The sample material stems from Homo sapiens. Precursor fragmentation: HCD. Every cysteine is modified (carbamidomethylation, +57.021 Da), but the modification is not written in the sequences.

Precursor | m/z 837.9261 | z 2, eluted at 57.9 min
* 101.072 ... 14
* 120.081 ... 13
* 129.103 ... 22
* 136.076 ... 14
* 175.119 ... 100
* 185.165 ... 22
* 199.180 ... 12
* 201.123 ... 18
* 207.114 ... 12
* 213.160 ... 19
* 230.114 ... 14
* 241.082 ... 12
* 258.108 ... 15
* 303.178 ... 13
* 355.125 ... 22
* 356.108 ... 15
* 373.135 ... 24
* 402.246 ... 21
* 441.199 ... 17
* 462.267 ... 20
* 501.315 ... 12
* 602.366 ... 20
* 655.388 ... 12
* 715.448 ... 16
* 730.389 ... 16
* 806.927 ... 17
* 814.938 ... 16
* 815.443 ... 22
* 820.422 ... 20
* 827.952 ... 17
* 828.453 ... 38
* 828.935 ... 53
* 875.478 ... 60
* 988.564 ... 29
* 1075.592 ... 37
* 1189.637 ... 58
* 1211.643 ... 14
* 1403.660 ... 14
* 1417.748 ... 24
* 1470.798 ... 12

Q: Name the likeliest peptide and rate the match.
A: {"QEDINSLCLTVVQR": "99%"}

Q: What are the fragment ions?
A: 101.072 -> a1 | 175.119 -> y1 | 201.123 -> internal SL | 230.114 -> a2 | 241.082 -> b2-NH3 | 258.108 -> b2 | 303.178 -> y2 | 355.125 -> b3-H2O | 356.108 -> b3-NH3 | 373.135 -> b3 | 402.246 -> y3 | 501.315 -> y4 | 602.366 -> y5 | 715.448 -> y6 | 875.478 -> y7 | 988.564 -> y8 | 1075.592 -> y9 | 1189.637 -> y10 | 1417.748 -> y12

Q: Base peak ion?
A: It is y1 at m/z 175.119: the last residue (R), charge 1+.

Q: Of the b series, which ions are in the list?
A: b2 and b3.

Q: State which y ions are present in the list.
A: y1, y2, y3, y4, y5, y6, y7, y8, y9, y10 and y12.